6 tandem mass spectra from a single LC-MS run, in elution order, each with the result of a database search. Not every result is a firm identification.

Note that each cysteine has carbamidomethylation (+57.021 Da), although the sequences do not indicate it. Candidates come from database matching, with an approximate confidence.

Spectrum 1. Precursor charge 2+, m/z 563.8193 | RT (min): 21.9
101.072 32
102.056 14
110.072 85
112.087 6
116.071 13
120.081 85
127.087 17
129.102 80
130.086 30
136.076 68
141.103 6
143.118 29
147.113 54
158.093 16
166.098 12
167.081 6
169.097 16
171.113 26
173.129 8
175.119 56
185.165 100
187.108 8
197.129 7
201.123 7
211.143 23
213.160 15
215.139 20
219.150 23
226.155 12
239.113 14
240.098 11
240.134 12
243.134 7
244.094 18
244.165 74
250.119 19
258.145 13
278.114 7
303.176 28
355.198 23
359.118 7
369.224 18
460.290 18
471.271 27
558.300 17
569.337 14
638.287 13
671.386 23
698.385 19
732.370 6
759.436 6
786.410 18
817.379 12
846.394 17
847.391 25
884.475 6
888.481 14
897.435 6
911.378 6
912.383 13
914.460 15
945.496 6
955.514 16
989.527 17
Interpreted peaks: 175.119 is y(1) +R | 369.224 is y(3) +PP | 569.337 is y(5) +TV | 698.385 is y(6) +E | 884.475 is y(8) +SV | 955.514 is y(9) +A | 171.113 is b(2) +AV | 158.093 is y(1)-NH3 | 143.118 is a(2) | 102.056 is imm(E) | 112.087 is imm(R-NH3)
Top hit: AVASVETVPPR picked at isotope +1 75%
Measured neutral mass: 1125.624 Da (M+1 peak)

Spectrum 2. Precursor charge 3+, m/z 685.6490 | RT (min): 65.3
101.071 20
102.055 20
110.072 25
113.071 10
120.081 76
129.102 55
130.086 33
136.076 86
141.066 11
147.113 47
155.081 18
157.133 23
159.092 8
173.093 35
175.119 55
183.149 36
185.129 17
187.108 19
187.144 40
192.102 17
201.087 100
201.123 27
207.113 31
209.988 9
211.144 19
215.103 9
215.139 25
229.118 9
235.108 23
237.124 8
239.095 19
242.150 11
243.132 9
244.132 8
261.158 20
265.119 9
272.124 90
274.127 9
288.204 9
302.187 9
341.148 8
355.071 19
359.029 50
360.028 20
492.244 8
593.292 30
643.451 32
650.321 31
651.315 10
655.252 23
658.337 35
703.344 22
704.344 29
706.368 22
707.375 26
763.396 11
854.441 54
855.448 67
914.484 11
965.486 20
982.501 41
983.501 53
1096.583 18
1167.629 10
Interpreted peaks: 147.113 is y(1) +K | 593.292 is y(5) | 650.321 is y(6) +G | 763.396 is y(7) +L | 243.132 is b(2) +IE | 129.102 is y(1)-H2O | 130.086 is y(1)-NH3 | 215.139 is a(2) | 102.055 is imm(E) | 136.076 is imm(Y)
Top hit: IEM(+15.99)AESGDVDDLLGPDAYK picked at isotope +1 80%
Measured neutral mass: 2053.925 Da (M+1 peak)

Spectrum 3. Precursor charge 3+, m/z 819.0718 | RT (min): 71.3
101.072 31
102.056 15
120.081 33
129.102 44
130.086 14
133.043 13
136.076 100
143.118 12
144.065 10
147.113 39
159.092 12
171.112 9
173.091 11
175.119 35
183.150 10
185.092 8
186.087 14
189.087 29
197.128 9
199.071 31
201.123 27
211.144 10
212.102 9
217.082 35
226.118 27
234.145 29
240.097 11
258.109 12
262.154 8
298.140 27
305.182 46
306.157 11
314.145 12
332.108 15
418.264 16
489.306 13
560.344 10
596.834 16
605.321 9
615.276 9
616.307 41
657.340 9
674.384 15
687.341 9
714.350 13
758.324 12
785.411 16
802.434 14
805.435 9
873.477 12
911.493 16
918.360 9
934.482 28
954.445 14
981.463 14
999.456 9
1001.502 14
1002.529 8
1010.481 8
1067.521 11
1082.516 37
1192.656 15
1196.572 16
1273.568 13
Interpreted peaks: 147.113 is y(1) +K | 234.145 is y(2) +S | 305.182 is y(3) +A | 418.264 is y(4) +I | 489.306 is y(5) +A | 560.344 is y(6) +A | 674.384 is y(7) +N | 802.434 is y(8) +Q | 873.477 is y(9) +A | 1002.529 is y(10) +Q(+0.98) | 217.082 is b(2) +DT | 954.445 is b(9) | 1067.521 is b(10) +L | 1196.572 is b(11) +E | 129.102 is y(1)-H2O | 130.086 is y(1)-NH3 | 201.123 is y(4)-NH3²⁺ | 785.411 is y(8)-NH3 | 199.071 is b(2)-H2O | 298.140 is b(3)-H2O | 1010.481 is b(19)-H2O²⁺ | 189.087 is a(2) | 314.145 is int. AQN | 101.072 is imm(Q) | 102.056 is imm(E)
Top hit: DTVTALSHELEQEQ(+0.98)AQNAAIASK 60%; else DTVTALSHELEQEQAQNAAIASK picked at isotope +1 20%; else DTVTALSHELEQ(+0.98)EQAQNAAIASK 10%
Measured neutral mass: 2454.194 Da

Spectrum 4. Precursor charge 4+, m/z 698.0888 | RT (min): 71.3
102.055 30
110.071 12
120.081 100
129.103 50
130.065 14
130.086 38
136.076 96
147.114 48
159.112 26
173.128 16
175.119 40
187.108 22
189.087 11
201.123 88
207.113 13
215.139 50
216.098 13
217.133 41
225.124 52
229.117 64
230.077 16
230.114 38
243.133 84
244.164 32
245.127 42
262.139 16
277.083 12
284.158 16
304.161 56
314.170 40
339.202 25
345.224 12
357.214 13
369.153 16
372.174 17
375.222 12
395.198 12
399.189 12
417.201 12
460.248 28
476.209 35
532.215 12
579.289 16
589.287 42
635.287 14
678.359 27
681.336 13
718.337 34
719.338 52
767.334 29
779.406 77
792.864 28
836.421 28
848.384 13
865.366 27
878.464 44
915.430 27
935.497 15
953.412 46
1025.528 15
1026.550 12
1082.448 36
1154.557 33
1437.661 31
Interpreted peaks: 147.114 is y(1) +K | 262.139 is y(2) +D | 375.222 is y(3) +L | 635.287 is y(10)²⁺ | 1437.661 is y(12) +PA | 719.338 is y(12)²⁺ | 792.864 is y(13)²⁺ +F | 229.117 is b(2) +VE | 417.201 is b(4) +TS | 129.103 is y(1)-H2O | 130.086 is y(1)-NH3 | 357.214 is y(3)-H2O | 399.189 is b(4)-H2O | 201.123 is a(2) | 102.055 is imm(E) | 110.071 is imm(H) | 120.081 is imm(F) | 136.076 is imm(Y)
Top hit: VETSIVDTNPFFPAHEEHQAYLDK picked at isotope +2 90%
Measured neutral mass: 2788.326 Da (M+2 peak)
Residues the ladder does not order: V1-E2, T3-S4, I5-F11, P13-A14, H15-Y21

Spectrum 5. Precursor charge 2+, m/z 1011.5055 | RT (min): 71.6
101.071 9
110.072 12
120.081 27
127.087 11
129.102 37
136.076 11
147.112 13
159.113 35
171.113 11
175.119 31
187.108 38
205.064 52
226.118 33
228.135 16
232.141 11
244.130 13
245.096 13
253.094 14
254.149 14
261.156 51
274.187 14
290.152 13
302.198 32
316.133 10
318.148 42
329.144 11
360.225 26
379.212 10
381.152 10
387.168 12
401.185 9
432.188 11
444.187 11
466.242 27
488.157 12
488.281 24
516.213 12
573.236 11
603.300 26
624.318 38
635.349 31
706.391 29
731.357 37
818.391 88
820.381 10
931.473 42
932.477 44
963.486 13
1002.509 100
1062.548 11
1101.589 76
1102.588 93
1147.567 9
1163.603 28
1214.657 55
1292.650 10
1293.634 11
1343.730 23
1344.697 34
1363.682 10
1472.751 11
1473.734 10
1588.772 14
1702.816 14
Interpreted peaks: 147.112 is y(1) +K | 261.156 is y(2) +N | 360.225 is y(3) +V | 488.281 is y(4) +Q | 635.349 is y(5) +F | 706.391 is y(6) +A | 963.486 is y(8) +QE | 1062.548 is y(9) +V | 1163.603 is y(10) +T | 1292.650 is y(11) +E | 1363.682 is y(12) +A | 187.108 is b(2) +SV | 129.102 is y(1)-H2O | 244.130 is y(2)-NH3 | 818.391 is y(7)-NH3 | 159.113 is a(2) | 254.149 is int. VGP | 316.133 is int. PM(+15.99)A | 329.144 is int. QEA | 387.168 is int. PM(+15.99)AA | 401.185 is int. VGPM(+15.99) | 516.213 is int. PM(+15.99)AAE | 101.071 is imm(Q) | 120.081 is imm(F)
Top hit: SVVGPM(+15.99)AAETVQEAFQVNK picked at isotope +1 99%
Measured neutral mass: 2020.996 Da (M+1 peak)
Residues the ladder does not order: S1-V2, V3-A7, Q12-E13

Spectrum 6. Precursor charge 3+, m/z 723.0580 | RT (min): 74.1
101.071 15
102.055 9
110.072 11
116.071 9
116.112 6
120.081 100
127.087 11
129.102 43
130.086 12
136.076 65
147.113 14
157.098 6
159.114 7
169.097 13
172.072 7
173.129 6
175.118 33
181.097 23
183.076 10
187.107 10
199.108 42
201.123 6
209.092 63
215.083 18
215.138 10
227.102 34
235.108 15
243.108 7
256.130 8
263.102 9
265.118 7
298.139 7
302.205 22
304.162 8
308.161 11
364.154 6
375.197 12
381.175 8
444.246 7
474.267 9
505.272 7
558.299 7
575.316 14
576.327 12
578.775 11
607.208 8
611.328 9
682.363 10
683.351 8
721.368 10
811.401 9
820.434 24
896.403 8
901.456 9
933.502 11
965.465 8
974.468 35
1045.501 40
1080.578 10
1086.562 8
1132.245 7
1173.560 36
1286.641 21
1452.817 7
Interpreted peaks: 147.113 is y(1) +K | 575.316 is y(6) | 1086.562 is y(11) | 157.098 is b(2) +VG | 721.368 is b(8) | 820.434 is b(9) +V | 933.502 is b(10) +I | 1080.578 is b(11) +F | 130.086 is y(1)-NH3 | 201.123 is y(2)-NH3 | 558.299 is y(6)-NH3 | 901.456 is y(9)-NH3 | 129.102 is a(2) | 298.139 is int. PAE | 101.071 is imm(Q) | 102.055 is imm(E) | 110.072 is imm(H) | 120.081 is imm(F)
Top hit: VGAADVHAVIFPAETLAGTQAK picked at isotope +1 65%
Measured neutral mass: 2166.152 Da (M+1 peak)

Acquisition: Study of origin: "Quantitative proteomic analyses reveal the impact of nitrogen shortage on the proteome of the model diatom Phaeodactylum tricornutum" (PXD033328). The sample was obtained from Phaeodactylum tricornutum. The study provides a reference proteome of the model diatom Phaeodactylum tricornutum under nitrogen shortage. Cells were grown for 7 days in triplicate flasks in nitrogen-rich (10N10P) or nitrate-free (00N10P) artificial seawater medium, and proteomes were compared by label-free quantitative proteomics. Sample conditions: strain: Pt1 CCMP2561; material: cells; time: 7 days. Protein digestion was performed with trypsin. Mass spectrometer Q Exactive HF, fragmentation HCD.